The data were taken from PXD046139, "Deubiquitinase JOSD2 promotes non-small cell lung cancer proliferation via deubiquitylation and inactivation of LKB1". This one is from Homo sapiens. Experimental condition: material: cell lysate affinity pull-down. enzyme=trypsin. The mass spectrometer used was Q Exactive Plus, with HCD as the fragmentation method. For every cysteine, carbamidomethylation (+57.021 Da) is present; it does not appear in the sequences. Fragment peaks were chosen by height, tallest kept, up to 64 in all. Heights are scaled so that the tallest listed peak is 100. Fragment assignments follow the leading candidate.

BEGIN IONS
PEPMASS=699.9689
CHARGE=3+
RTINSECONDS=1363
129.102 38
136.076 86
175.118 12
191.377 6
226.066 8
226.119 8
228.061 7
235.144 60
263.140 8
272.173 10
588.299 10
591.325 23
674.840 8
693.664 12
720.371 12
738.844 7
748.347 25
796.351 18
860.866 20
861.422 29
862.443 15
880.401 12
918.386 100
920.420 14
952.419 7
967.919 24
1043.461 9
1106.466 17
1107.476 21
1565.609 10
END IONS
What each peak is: imm Y (136.076), y1 (175.118), a2 (235.144), b2 (263.140), y2 (272.173), y5 (591.325), y6 (720.371), y12^2 (796.351), y13^2 (860.866), y7 (880.401), y14^2 (918.386), y15^2 (967.919), y8 (1043.461)
Best hit: YVDEYRNDYCEGYVPR (high)
Mods: only the fixed ones | Molecular formula: C92H128N24O31S | Theoretical neutral mass: 2096.8898 Da | Matched intensity: 62% | Bond coverage: 10 of 15 | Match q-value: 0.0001 | Taxon: Homo sapiens | Precursor neutral mass: 2096.885 Da | Residues whose order the peaks leave open: Y5-D8, G12-V14